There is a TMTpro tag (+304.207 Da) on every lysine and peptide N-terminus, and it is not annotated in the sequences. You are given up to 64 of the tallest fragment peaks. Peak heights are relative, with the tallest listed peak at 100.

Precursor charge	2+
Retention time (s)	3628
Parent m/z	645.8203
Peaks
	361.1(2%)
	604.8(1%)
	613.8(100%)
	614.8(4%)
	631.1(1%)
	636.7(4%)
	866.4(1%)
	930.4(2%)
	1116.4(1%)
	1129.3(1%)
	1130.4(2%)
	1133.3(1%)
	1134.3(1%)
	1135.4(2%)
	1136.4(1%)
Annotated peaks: 361.1 y3, 930.4 b5, 1116.4 b7, 636.7 p-H2O²⁺
Call: TFTM(+15.99)EGER
Confidence: 0.90
Formula: C48[13C]7H88N12[15N]2O19S; Theoretical neutral mass: 1289.6246 Da; Precursor mass error: +1.1 ppm; Share of listed intensity explained: 8%; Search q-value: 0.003; Protein: Kinesin-like protein KIF11 (KIF11, P52732); Species: Homo sapiens; Observed mass: 1289.626 Da; Order not fixed by the main ion series: T1-E5, G6-E7

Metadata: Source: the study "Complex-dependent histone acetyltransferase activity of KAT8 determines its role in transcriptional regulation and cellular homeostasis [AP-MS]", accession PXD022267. The biological material was derived from Homo sapiens. Conditions of this sample: strain: THP-1; material: cells, anti-FLAG immunoprecipitate; treatment: anti-FLAG pull-down; mixed bait: parental, FLAG-KANSL2, FLAG-KANSL3, FLAG-KAT8. enzyme=trypsin. The fragmentation method was CID, and the measurements were made on Orbitrap Fusion Lumos. Expect fragment mass errors of up to 0.5 m/z.